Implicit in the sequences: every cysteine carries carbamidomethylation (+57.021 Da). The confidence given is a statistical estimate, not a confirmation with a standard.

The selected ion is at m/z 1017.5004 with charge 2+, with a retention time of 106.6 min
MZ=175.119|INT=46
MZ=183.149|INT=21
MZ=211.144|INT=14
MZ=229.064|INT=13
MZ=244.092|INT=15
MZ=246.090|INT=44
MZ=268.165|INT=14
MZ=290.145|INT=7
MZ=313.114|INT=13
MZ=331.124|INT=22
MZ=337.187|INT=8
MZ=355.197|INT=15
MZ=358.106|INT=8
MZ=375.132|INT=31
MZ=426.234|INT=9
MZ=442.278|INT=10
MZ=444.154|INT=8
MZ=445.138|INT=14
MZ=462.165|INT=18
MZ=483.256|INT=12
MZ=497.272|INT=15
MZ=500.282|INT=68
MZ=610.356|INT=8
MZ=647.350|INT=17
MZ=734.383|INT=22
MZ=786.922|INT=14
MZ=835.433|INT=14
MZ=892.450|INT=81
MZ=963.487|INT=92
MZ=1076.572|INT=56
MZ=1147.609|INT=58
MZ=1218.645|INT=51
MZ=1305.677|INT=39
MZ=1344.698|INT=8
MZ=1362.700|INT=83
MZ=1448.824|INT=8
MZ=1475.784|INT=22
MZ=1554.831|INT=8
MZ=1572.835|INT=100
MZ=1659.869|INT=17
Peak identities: 175.119 (y(1)); 290.145 (y(2)); 500.282 (y(4)); 647.350 (y(5)); 734.383 (y(6)); 835.433 (y(7)); 892.450 (y(8)); 963.487 (y(9)); 1076.572 (y(10)); 1147.609 (y(11)); 1218.645 (y(12)); 1305.677 (y(13)); 1362.700 (y(14)); 1475.784 (y(15)); 1572.835 (y(16)); 786.922 (y(16)++); 1659.869 (y(17)); 246.090 (b(2)); 375.132 (b(3)); 462.165 (b(4)); 483.256 (y(4)-NH3); 1344.698 (y(14)-H2O); 1554.831 (y(16)-H2O); 229.064 (b(2)-NH3); 358.106 (b(3)-NH3); 444.154 (b(4)-H2O); 445.138 (b(4)-NH3); 183.149 (internal-PL-CO); 211.144 (internal-PL); 244.092 (internal-NE); 268.165 (internal-PLG); 313.114 (internal-NES-H2O); 331.124 (internal-NES); 355.197 (internal-SPLG); 426.234 (internal-PLGSA); 497.272 (internal-PLGSAA)
Best hit: MNESPLGSAALAGTSFPIDR, probability 0.99
PTMs: none; Molecular formula: C87H140N24O30S; Share of listed intensity explained: 97%; Species: Ruegeria pomeroyi; Precursor neutral mass: 2032.986 Da; Residues the ladder does not order: M1-N2, P17-I18

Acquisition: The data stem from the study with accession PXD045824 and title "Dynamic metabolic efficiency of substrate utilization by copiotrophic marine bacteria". The study covers Alteromonas macleodii and Ruegeria pomeroyi DSS-3. Two copiotrophic marine bacteria, Ruegeria pomeroyi DSS-3 and Alteromonas macleodii MIT1002, were grown in batch culture on glucose, acetate, or both at equal carbon equivalents. Growth, uptake, respiration and gene and protein expression were followed through the growth cycle to understand determinants of bacterial growth and carbon use efficiency. Proteomes of biological triplicates were measured by label-free LC-MS/MS. Recorded for this sample: strain: DSS-3; material: cells; medium: acetate. Proteolysis was carried out with trypsin. Analysis was carried out on Orbitrap Fusion.